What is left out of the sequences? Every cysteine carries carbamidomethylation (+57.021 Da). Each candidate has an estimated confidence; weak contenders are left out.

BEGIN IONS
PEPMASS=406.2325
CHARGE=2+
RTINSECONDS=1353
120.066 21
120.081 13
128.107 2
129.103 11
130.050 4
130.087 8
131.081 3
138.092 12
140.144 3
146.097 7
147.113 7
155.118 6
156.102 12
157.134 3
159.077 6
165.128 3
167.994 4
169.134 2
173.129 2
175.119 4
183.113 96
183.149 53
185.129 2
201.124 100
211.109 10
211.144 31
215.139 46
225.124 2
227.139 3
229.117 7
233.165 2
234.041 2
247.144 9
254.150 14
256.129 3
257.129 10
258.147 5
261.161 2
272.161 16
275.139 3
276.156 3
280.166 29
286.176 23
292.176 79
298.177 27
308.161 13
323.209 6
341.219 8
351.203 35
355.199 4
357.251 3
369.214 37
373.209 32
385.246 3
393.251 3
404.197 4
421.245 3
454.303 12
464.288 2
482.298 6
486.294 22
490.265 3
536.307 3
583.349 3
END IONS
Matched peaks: 129.10 y(1)-H2O | 130.09 y(1)-NH3 | 147.11 y(1) | 169.13 a(2) | 258.15 y(2)-H2O | 276.16 y(2) | 298.18 a(3) | 308.16 b(3)-H2O | 355.20 y(3)-H2O | 373.21 y(3) | 421.25 b(4)-H2O | 486.29 y(4) | 536.31 b(5)
Top candidate: VPELPEK (prob. 35%); PEVLPEK (prob. 20%); VEPLPEK (prob. 20%); LDLPPEK (prob. 15%)
Observed mass: 810.450 Da

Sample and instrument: The sample originates from Homo sapiens. The peptides come from proteins digested with trypsin. Spectra were acquired by HCD fragmentation; the instrument was Q Exactive Plus.